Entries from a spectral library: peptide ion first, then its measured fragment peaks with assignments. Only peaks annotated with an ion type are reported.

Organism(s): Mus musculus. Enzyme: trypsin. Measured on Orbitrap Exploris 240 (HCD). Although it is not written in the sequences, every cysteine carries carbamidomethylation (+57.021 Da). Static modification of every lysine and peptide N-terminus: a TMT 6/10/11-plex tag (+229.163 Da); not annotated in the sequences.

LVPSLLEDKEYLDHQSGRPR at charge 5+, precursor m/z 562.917
    110.07 / 26 imm. H
    136.08 / 16 imm. Y
    157.11 / 6 y1-H2O
    175.12 / 5 y1
    215.14 / 5 internal LE-CO
    230.17 / 20 intact tag
    243.13 / 5 internal LE
    272.17 / 11 y2
    279.82 / 4 y7(3+)
    315.26 / 7 a1
    343.25 / 37 b1
    350.70 / 5 y6(2+)
    410.71 / 9 y7-NH3(2+)
    414.33 / 8 a2
    419.22 / 94 y7(2+)
    442.32 / 100 b2
    473.29 / 4 internal DK
    476.74 / 12 y8(2+)
    533.28 / 14 y9(2+)
    555.30 / 9 y5-NH3
    572.31 / 17 y12(3+)
    598.41 / 9 a4
    602.33 / 14 internal EDK
    608.40 / 44 b4-H2O
    610.65 / 24 y13(3+)
    610.99 / 32 y13(3+) iso1
    614.81 / 15 y10(2+)
    626.41 / 76 b4
    653.67 / 64 y14(3+)
    679.33 / 7 y11(2+)
    683.36 / 9 y6-NH3
    691.36 / 50 y15(3+)
    700.38 / 11 y6
    711.50 / 17 a5
    721.48 / 9 b5-H2O
    729.06 / 7 y16(3+)
    729.39 / 13 y16(3+) iso1
    731.38 / 9 internal EDKE
    739.49 / 52 b5
    758.07 / 10 y17(3+)
    820.42 / 5 y7-NH3
    837.44 / 8 y7
    935.45 / 5 y8-NH3
Estimated confidence: 99%

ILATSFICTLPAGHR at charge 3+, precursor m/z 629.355
    110.07 / 50 imm. H
    120.08 / 100 imm. F
    133.04 / 15 imm. C(cam)
    175.12 / 29 y1
    230.17 / 89 intact tag
    269.15 / 8 y5(2+)
    282.18 / 13 internal LPA
    343.25 / 11 b1
    456.34 / 12 b2
    520.26 / 7 y5-NH3
    527.38 / 12 b3
    537.29 / 58 y5
    650.37 / 12 y6
    697.44 / 28 b5-H2O
    715.45 / 36 b5
    751.42 / 23 y7
    834.53 / 7 a6
    844.51 / 14 b6-H2O
    862.52 / 29 b6
    911.45 / 23 y8
    975.61 / 8 b7
Estimated confidence: 99%

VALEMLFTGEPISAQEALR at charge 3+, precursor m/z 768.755
    120.08 / 77 imm. F
    159.08 / 8 internal TG
    175.12 / 12 y1
    183.15 / 29 internal PI-CO
    187.07 / 4 internal GE
    211.14 / 7 internal PI
    221.13 / 5 internal FT-CO
    230.17 / 13 intact tag
    231.11 / 7 internal FT-H2O
    249.12 / 5 internal FT
    288.12 / 5 internal TGE
    298.18 / 3 internal PIS
    301.24 / 3 a1
    329.15 / 3 internal AQE
    329.24 / 10 b1
    359.24 / 8 y3
    400.27 / 11 b2
    488.28 / 5 y4
    492.78 / 4 y9(2+)
    513.36 / 15 b3
    614.41 / 5 a4
    616.34 / 6 y5
    642.40 / 79 b4
    687.38 / 12 y6
    745.45 / 6 a5
    773.44 / 100 b5
    774.41 / 31 y7
    858.53 / 6 a6
    886.53 / 52 b6
    966.54 / 4 y9-H2O
    967.52 / 4 y9-NH3
    984.55 / 80 y9
    1033.59 / 9 b7
    1113.59 / 5 y10
    1170.61 / 18 y11
    1271.66 / 10 y12
    1320.71 / 4 b10
    1418.73 / 3 y13
Estimated confidence: 99%